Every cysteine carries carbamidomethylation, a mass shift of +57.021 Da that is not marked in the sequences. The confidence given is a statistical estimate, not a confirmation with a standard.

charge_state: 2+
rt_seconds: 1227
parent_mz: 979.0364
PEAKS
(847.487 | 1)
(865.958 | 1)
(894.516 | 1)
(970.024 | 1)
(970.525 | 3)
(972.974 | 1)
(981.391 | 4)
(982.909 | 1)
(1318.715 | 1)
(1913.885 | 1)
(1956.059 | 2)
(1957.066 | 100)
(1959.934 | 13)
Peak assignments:
ion	m/z
b8	847.487
y16^2	865.958
y8	894.516
precursor-18^2	970.024
precursor-17^2	970.525
b13	1318.715
precursor	1957.066
Hits:
- IIHGNQIATN[Deamidated]GVVHVIDR - 0.55
Neutral mass: 1956.058 Da

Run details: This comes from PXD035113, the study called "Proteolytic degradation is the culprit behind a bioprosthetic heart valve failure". The analysed material came from Homo sapiens. Proteolysis: trypsin. MS instrument: maXis.